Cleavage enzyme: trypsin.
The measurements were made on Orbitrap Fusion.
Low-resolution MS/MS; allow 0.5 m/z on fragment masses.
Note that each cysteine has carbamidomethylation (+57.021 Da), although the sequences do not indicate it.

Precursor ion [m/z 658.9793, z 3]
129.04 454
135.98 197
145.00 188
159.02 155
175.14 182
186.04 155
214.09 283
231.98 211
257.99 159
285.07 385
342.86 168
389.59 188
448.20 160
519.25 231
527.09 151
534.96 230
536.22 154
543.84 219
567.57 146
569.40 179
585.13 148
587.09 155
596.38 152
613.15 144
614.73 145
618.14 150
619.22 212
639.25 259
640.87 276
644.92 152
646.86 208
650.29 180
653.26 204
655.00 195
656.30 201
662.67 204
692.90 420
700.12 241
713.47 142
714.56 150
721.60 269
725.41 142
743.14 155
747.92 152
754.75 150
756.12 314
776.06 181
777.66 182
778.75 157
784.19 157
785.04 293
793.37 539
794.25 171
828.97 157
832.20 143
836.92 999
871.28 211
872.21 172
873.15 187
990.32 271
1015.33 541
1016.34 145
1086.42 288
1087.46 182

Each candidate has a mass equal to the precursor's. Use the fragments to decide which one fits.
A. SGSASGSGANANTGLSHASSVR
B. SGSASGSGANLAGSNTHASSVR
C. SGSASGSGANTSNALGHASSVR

B; SGSASGSGANLAGSNTHASSVR. Counting the matched b and y ions gives 14 for A, 17 for B and 14 for C.

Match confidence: 99%
Interpreted peaks: 145.00 (b2); 175.14 (y1); 231.98 (b3); 285.07 (b4-H2O); 448.20 (y4); 519.25 (y5); 543.84 (y11++ or b14-H2O++); 639.25 (y6-NH3); 656.30 (y6); 692.90 (y14++); 721.60 (y15++); 776.06 (b10); 793.37 (y17++); 836.92 (y18++); 871.28 (y8); 1015.33 (y10); 1016.34 (y10 isotope); 1086.42 (y11); 1087.46 (y11 isotope)